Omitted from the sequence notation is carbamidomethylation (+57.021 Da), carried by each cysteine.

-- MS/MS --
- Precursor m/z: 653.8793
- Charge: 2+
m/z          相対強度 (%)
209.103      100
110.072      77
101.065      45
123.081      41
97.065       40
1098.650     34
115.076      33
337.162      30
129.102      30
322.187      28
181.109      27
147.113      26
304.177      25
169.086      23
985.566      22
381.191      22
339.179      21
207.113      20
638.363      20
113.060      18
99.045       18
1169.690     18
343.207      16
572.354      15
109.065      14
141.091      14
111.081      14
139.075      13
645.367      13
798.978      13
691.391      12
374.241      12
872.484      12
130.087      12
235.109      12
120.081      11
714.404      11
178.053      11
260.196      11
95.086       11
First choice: HAILQQLENIK - secure
PTMs: none
Formula: C58H99N17O17
Error: +2.7 ppm
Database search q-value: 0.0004
Measured neutral mass: 1305.744 Da
Order not shown by the fragments: L7-E8
Labelled peaks:
| m/z | ion |
|---|---|
| 110.072 | imm H |
| 129.102 | y1-H2O |
| 130.087 | y1-NH3 |
| 147.113 | y1 |
| 181.109 | a2 |
| 209.103 | b2 |
| 260.196 | y2 |
| 304.177 | b3-H2O |
| 322.187 | b3 |
| 374.241 | y3 |
| 645.367 | p-NH3 2+ |
| 691.391 | b6 |
| 872.484 | y7 |
| 985.566 | y8 |
| 1098.650 | y9 |
| 1169.690 | y10 |

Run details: Source species: Xenopus laevis. Protease: trypsin. Spectra were acquired on Q Exactive.